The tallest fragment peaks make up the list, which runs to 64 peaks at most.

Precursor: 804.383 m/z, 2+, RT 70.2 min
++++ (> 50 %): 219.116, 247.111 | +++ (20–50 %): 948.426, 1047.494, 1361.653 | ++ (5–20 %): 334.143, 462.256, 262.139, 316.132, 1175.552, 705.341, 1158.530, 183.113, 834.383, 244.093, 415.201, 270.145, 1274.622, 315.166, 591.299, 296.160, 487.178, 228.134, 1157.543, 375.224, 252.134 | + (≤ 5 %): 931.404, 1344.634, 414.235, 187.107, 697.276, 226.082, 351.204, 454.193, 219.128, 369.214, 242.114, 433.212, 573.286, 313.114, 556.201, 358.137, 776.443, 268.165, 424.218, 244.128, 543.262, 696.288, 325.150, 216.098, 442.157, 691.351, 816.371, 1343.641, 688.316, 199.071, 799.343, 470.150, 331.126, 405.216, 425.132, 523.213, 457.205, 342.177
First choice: M(ox)VSVQVNENESIDK (confidence 99%)
Modifications: oxidation on M1
Theoretical neutral mass: 1606.7509 Da
Share of listed intensity explained: 89%
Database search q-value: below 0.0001
Protein: Small ribosomal subunit protein bS21 (rpsU, Q8KB70)
Position in protein: 1-14
Protein's organism: Chlorobaculum tepidum
Neutral mass: 1606.751 Da
Order not fixed by the main ion series: M1-V2, D13-K14
Peak annotations: 219.116 [a2]; 247.111 [b2]; 948.426 [y8]; 1047.494 [y9]; 1361.653 [y12]; 334.143 [b3]; 462.256 [y4]; 262.139 [y2]; 316.132 [b3-H2O]; 1175.552 [y10]; 705.341 [y6]; 1158.530 [y10-NH3]; 183.113 [b2-CH4SO]; 834.383 [y7]; 244.093 [int NE]; 415.201 [b4-H2O]; 270.145 [b3-CH4SO]; 1274.622 [y11]; 315.166 [int SVQ]; 591.299 [y5]; 487.178 [int NENE]; 228.134 [int VQ]; 1157.543 [y10-H2O]; 375.224 [y3]; 931.404 [y8-NH3]; 1344.634 [y12-NH3]; 414.235 [int VSVQ]; 187.107 [int VS]; 226.082 [int NE-H2O]; 369.214 [b4-CH4SO]; 433.212 [b4]; 573.286 [y5-H2O]; 313.114 [int NES-H2O]; 358.137 [int NEN]; 244.128 [y2-H2O]; 543.262 [b5-H2O]; 216.098 [int NE-CO]; 816.371 [y7-H2O]; 1343.641 [y12-H2O]; 688.316 [y6-NH3]; 331.126 [int NES]; 405.216 [a4]; 457.205 [int VNEN]; 342.177 [int QVN]

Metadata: This one is from Chlorobaculum tepidum TLS. Experimental condition: material: whole cell lysate; time: 40 hours post incubation. Proteolysis: trypsin. Fragmentation | HCD.